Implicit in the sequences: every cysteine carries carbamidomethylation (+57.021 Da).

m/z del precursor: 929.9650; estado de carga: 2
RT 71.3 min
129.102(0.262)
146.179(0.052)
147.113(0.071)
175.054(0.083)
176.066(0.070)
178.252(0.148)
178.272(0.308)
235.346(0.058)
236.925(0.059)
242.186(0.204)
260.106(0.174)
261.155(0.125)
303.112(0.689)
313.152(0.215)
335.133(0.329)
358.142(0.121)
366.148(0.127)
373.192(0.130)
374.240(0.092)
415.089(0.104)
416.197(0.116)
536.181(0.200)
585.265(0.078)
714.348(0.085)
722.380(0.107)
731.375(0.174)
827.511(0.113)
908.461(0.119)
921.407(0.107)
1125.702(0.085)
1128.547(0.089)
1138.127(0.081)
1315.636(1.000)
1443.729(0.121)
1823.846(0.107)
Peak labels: 129.102 y(1)-H2O | 147.113 y(1) | 175.054 b(1) | 242.186 internal-LK | 261.155 y(2) | 303.112 b(2) | 358.142 internal-PME | 374.240 y(3) | 416.197 b(3) | 714.348 y(6)-NH3 | 731.375 y(6) | 1128.547 b(9) | 1315.636 y(11) | 1443.729 y(12)
Best hit: (+43.01)-MQLKPMEINPEMLNK (85%)
Explained intensity: 54% | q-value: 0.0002 | Source protein: Ubiquitin carboxyl-terminal hydrolase isozyme L1 (Uchl1, Q9R0P9) | Neutral mass: 1857.915 Da | Residues the ladder does not order: P5-N9, P10-M12

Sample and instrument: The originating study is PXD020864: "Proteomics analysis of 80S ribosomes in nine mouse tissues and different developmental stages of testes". This sample is of Mus musculus origin. Recorded for this sample: material: brain; time: adult; extract: 80S ribosome (monosome) proteins. The sample was digested using trypsin. Acquisition: HCD on Orbitrap Fusion Lumos.